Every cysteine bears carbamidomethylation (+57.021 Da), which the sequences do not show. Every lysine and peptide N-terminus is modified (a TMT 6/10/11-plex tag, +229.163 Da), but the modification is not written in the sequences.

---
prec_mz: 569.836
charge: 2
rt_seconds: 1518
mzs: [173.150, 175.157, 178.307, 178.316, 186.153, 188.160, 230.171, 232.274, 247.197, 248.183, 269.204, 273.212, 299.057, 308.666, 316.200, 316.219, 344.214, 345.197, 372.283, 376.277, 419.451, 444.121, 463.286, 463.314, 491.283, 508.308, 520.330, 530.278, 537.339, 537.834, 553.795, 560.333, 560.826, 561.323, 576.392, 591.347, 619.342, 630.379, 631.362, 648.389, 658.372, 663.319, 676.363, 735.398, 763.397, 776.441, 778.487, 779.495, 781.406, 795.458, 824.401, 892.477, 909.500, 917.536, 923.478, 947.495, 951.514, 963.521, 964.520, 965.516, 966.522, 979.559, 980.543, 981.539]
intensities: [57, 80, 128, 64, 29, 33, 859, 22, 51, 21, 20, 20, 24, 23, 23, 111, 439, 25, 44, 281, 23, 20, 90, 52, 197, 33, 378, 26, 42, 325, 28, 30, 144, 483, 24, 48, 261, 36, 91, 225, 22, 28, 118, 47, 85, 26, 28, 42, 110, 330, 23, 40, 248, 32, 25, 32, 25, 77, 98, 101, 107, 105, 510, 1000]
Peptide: QFGGGSK [65%]; or something else [35%]
Neutral mass: 1137.657 Da
Marked peaks: [(230.171, "cleaved tag"), (376.277, "y1"), (463.314, "y2"), (520.330, "y3"), (560.826, "parent-H2O++"), (561.323, "parent-NH3++"), (591.347, "a4"), (619.342, "b4"), (676.363, "b5"), (735.398, "a6"), (763.397, "b6")]

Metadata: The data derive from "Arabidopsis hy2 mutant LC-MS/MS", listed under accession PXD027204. The biological source of the sample is Arabidopsis thaliana. Recorded for this sample: strain: Col-4; material: seedlings; genotype: wild type; medium: half-strength Murashige and Skoog, 1% sucrose, agar; fraction: 5. The enzyme used for digestion was trypsin. Instrument = Orbitrap Fusion Lumos; fragmentation = HCD.